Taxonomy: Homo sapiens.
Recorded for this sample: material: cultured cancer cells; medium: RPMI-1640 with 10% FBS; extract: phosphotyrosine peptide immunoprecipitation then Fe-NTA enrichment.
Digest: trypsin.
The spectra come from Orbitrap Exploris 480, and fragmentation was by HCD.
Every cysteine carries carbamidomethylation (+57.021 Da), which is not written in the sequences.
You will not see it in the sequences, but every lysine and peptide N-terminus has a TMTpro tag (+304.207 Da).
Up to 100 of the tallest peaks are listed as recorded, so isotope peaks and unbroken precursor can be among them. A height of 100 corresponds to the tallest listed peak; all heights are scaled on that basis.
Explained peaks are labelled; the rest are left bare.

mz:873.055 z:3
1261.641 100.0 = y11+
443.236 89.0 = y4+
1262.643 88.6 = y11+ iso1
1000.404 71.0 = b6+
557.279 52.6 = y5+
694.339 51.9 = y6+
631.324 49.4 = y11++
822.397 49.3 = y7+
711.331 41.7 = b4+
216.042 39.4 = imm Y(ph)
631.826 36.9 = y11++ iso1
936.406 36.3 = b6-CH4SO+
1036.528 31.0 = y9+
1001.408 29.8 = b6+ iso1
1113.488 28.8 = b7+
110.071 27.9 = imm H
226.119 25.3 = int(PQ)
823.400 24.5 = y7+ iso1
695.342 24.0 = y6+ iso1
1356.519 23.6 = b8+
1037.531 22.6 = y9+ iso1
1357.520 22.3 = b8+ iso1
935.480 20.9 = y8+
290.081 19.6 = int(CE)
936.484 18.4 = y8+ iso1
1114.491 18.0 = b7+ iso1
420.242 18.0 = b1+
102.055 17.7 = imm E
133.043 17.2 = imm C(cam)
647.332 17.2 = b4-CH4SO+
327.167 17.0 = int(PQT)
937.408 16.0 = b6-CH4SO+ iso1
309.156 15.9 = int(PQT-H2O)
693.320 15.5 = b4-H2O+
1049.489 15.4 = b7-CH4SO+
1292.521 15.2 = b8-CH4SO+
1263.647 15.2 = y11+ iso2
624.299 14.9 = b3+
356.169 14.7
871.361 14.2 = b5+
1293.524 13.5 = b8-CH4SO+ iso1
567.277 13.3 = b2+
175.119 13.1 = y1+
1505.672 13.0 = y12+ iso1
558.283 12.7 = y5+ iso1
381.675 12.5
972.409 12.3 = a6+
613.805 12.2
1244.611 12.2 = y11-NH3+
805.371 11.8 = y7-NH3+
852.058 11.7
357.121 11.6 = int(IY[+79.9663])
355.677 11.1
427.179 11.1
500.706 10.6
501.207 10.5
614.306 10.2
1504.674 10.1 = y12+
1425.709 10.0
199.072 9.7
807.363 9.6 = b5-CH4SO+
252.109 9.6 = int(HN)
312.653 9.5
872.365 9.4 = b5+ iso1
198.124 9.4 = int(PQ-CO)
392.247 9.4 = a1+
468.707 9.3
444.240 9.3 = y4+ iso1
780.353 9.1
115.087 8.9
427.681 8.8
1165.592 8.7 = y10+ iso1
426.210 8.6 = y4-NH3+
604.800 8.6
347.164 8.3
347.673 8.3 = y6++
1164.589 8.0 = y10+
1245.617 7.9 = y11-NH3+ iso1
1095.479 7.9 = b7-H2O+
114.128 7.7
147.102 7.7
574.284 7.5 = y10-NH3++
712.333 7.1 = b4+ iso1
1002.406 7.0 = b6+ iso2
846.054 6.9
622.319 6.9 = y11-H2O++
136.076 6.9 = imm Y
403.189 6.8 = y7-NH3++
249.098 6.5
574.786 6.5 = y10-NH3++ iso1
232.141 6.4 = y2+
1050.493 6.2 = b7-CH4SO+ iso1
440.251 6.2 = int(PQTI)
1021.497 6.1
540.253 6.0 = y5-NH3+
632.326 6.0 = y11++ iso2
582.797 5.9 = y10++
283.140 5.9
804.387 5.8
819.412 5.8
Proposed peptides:
1. DM[+15.9949]GSCEIY[+79.9663]PQTIQHNPNGR | very high, 99%
Modified residues: oxidation on M2 and phosphorylation on Y8
Explained intensity: 87%
Neutral mass: 2616.143 Da
Order taken from the database: P16-N17